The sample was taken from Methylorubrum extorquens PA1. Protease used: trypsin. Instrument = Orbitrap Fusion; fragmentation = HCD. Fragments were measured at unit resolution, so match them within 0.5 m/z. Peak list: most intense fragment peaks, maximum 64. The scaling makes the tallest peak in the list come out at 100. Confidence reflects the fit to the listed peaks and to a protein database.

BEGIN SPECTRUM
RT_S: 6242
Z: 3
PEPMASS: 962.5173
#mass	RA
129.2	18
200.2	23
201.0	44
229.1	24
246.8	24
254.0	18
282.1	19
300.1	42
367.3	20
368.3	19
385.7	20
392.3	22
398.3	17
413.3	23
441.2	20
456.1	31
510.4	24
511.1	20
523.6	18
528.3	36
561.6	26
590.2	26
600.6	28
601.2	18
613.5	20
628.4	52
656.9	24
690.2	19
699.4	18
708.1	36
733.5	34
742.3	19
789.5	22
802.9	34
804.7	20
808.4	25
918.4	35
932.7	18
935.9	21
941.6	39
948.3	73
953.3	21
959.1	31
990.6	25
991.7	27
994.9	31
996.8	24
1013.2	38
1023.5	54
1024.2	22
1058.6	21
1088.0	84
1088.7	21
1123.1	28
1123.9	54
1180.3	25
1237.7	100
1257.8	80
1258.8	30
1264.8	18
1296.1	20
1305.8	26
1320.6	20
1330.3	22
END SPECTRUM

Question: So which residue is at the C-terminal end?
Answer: Arginine (R)

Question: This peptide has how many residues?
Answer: Length: 27 residues.

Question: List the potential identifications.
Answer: EVALDLAEGADSVMVKPGLPYLDIITR, probability 0.99

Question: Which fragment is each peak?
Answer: 201.0 a2+, 229.1 b2+, 282.1 b3-H2O+, 300.1 b3+, 413.3 b4+, 510.4 b5-H2O+, 528.3 b5+, 808.4 y14++, 948.3 b19++, 959.1 y17++, 990.6 y8+, 994.9 y18++, 996.8 b20++, 1023.5 y19++, 1088.0 y20++, 1123.1 y21++, 1257.8 y11+, 1258.8 y11+ isotope, 1305.8 b25++